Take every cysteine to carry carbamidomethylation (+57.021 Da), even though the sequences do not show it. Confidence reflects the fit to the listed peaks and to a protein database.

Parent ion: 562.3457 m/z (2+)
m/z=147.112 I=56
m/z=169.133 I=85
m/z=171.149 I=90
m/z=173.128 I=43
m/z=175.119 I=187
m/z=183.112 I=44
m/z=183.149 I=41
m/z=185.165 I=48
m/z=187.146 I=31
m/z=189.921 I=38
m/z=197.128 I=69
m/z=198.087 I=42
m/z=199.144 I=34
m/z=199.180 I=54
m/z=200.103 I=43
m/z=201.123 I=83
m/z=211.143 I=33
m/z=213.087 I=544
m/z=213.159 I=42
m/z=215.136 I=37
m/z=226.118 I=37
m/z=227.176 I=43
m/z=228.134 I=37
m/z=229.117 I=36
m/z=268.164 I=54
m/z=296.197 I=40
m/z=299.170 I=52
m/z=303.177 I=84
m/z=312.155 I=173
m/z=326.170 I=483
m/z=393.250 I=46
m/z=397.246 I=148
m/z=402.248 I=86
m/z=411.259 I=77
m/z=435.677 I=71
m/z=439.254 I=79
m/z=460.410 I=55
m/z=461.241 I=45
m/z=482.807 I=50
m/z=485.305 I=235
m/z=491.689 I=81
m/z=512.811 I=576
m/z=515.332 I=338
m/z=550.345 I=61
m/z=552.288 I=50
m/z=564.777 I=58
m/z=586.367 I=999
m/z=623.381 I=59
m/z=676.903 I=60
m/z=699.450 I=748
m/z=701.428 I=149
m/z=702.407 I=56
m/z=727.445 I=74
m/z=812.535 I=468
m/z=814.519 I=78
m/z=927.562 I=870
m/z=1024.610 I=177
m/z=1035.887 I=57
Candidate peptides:
  VPDLLAIVQR (confident, 99%)
Mods: none | Mass error: +0.7 ppm | Intensity explained: 74% | Cleavages seen: 9 of 9 | Species: Homo sapiens | Neutral mass: 1122.677 Da
Identified fragments: 586.367: y(5), 927.562: y(8), 699.450: y(6), 512.811: y(9)(2+), 213.087: int(PD), 326.170: int(PDL), 812.535: y(7), 515.332: y(4), 175.119: y(1), 1024.610: y(9), 312.155: b(3), 402.248: y(3), 169.133: a(2), 303.177: y(2), 201.123: int(DL-CO), 439.254: int(PDLL), 197.128: b(2), 199.180: int(LL-CO), 185.165: int(IV-CO), 227.176: int(LL), 213.159: int(IV), 228.134: int(VQ), 229.117: int(DL)

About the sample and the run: Organism: Homo sapiens. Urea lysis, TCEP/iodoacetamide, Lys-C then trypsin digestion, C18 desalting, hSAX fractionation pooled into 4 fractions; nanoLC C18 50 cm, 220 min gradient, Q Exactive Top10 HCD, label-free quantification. Sample conditions: strain: NB4; material: cells; medium: RPMI-1640; method: label-free nanoLC-MS/MS, Q Exactive, Top10 HCD. The peptide ions were fragmented by HCD.